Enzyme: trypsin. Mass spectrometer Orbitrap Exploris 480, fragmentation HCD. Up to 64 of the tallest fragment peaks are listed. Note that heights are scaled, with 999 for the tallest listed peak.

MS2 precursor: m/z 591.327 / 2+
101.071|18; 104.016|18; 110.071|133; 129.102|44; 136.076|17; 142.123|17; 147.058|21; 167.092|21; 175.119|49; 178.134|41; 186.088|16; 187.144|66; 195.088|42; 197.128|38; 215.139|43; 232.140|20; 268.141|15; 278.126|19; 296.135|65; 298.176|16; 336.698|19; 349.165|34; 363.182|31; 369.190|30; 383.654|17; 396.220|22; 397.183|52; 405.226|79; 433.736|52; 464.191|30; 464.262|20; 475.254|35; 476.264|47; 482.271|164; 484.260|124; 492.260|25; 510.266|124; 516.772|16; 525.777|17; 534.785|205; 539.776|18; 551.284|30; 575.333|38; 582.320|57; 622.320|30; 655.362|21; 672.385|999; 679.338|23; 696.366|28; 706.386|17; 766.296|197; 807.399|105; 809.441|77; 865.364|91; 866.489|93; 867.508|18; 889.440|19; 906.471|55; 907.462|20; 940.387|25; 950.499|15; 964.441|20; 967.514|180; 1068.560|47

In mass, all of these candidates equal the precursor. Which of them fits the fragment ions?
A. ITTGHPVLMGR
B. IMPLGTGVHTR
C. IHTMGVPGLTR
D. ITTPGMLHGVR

Option: A; peptide: ITTGHPVLMGR.

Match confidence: 99%
Fragment assignments:
ion	m/z
y6	672.385
y10^2+	534.785
y9	967.514
a5	482.271
immonium H	110.071
b5	510.266
y9^2+	484.260
y7^2+	405.226
y7	809.441
a2	187.144
internal TGH	296.135
precursor-H2O^2+	582.320
internal TTGH	397.183
y8^2+	433.736
y1	175.119
y4	476.264
y10	1068.560
b2	215.139
internal GH	195.088
y5	575.333
b2-H2O	197.128
y9-H2O^2+	475.254
y3	363.182
b5-H2O	492.260
internal GH-CO	167.092
y6-NH3	655.362
y2	232.140
y6^2+	336.698
internal TGH-H2O	278.126
b7	706.386
y10-H2O^2+	525.777
b3-H2O	298.176